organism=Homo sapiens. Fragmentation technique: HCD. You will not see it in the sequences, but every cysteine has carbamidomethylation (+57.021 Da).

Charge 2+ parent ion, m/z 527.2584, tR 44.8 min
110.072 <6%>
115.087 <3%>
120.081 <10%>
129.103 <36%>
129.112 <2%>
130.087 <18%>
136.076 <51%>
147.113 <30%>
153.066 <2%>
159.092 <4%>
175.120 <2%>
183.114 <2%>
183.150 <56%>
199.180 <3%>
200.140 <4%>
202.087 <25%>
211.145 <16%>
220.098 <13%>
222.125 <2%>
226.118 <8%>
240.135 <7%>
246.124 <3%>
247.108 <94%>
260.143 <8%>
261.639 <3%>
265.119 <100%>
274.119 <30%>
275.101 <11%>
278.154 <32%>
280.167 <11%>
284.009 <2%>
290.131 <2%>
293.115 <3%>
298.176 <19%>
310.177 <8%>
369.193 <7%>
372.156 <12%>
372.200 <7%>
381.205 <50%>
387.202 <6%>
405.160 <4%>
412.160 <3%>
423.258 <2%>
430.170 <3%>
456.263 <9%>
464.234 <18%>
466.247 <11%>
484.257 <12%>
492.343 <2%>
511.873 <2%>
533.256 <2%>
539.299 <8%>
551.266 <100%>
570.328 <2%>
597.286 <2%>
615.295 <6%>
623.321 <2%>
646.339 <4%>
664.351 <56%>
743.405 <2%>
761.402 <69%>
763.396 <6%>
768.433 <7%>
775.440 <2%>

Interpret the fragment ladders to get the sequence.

With m/z 527.2584 and charge 2+, the precursor has a neutral mass of 1052.502 Da.

The y series is read from the C-terminus and starts from water plus a proton (19.018):
y1 147.113: +128.095 = K
y2 278.154: +131.041 = M
y3 464.234: +186.080 = W
y4 551.266: +87.032 = S
y5 664.351: +113.085 = L/I
y6 761.402: +97.051 = P
Whole peptide (MH+) minus the last y ion: 292.11 = a gap (could be E + Y, in either order)

Together the steps give [292.11 Da]PLSWMK, with each open stretch written as its mass. L is written for L/I.

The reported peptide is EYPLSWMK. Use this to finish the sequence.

- EY: calculated 292.106, observed 292.11
The peptide's calculated mass is 1052.500 Da.

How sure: 0.99
Assignments: 551.266 (y4), 265.119 (a2), 761.402 (y6), 183.150 (int(PL-28)), 664.351 (y5), 136.076 (immonium Y), 381.205 (y6^2), 129.103 (y1-18), 278.154 (y2), 147.113 (y1), 274.119 (int(SW)), 298.176 (int(PLS)), 130.087 (y1-17), 464.234 (y3), 211.145 (int(PL)), 484.257 (int(PLSW)), 372.156 (b3-18), 275.101 (b2-18), 280.167 (int(PLS-18)), 260.143 (y2-18), 372.200 (y6-18^2), 369.193 (int(LSW-18)), 387.202 (int(LSW)), 615.295 (int(PLSWM)), 405.160 (int(SWM)), 159.092 (immonium W), 646.339 (y5-18), 246.124 (int(SW-28)), 293.115 (b2), 533.256 (y4-18)